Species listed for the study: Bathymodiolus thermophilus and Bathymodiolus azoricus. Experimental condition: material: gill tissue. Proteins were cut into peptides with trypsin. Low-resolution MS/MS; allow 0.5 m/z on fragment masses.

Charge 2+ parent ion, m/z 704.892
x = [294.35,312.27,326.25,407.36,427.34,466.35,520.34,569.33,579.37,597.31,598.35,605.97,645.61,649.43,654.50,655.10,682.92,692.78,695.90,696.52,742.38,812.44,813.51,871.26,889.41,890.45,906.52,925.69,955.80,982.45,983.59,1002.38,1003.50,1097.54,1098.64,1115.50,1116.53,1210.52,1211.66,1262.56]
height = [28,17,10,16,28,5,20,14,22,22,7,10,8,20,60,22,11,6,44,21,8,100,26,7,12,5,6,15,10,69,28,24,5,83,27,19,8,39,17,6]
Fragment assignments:
ion	m/z
y3	407.36
y4	520.34
y5	649.43
y6	812.44
y7	925.69
y8	982.45
y9	1097.54
y10	1210.52
y10(2+)	605.97
y11(2+)	654.50
b3	312.27
b4	427.34
b6	597.31
b8	889.41
b9	1002.38
b10	1115.50
b11	1262.56
y11-H2O(2+)	645.61
b5-H2O	466.35
b6-H2O	579.37
b7-H2O	742.38
b8-H2O	871.26
a6	569.33
y2 or b3-H2O	294.35
parent-H2O(2+)	695.90
b6 isotope	598.35
y6 isotope	813.51
b8 isotope	890.45
y8 isotope	983.59
b9 isotope	1003.50
y9 isotope	1098.64
b10 isotope	1116.53
y10 isotope	1211.66
Proposed peptide: TPLDGIYEIIFK
Probability correct: 99%
Alternative assignments: n/a
Formula: C68H105N13O19
Theoretical neutral mass: 1407.7650 Da
Matched intensity: 91%
Bond coverage: 11 of 11
Observed mass: 1407.769 Da
Residues whose order the peaks leave open: none